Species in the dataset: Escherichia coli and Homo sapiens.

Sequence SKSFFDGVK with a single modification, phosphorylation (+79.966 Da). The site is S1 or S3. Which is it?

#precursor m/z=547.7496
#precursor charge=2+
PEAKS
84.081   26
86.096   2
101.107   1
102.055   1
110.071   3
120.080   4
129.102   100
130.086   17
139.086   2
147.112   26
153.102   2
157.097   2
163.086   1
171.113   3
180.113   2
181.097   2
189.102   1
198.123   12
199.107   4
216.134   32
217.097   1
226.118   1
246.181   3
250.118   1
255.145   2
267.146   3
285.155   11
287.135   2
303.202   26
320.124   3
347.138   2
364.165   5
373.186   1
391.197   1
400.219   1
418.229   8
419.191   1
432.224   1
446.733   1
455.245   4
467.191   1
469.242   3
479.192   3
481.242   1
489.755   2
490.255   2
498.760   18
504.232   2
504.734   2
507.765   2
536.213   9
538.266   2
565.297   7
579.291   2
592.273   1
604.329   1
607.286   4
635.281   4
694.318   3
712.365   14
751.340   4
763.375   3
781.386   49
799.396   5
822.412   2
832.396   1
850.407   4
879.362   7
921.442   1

There is a fit between b2 at 216.134, y8^2 at 504.232 and y7 at 879.362 and S3, and none between b2 at 216.134, y8^2 at 504.232 and y7 at 879.362 and S1. The modification is assigned to S3: SKS(+79.97)FFDGVK.

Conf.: 99%
Fragment ions: 84.081 is immonium K-NH3, 101.107 is immonium K, 120.080 is immonium F, 129.102 is y1-H2O, 130.086 is y1-NH3, 147.112 is y1, 157.097 is int GV, 198.123 is b2-H2O, 199.107 is b2-NH3, 216.134 is b2, 246.181 is y2, 285.155 is b3-H3PO4, 303.202 is y3, 320.124 is int FDG, 391.197 is y7-H3PO4^2, 400.219 is y4-H2O, 418.229 is y4, 419.191 is int FDGV, 432.224 is b4-H3PO4, 455.245 is y8-H3PO4^2, 467.191 is int FFDG, 498.760 is precursor-H3PO4^2, 504.232 is y8^2, 504.734 is y8^2+i, 565.297 is y5, 579.291 is b5-H3PO4, 694.318 is b6-H3PO4, 712.365 is y6, 751.340 is b7-H3PO4, 781.386 is y7-H3PO4, 850.407 is b8-H3PO4, 879.362 is y7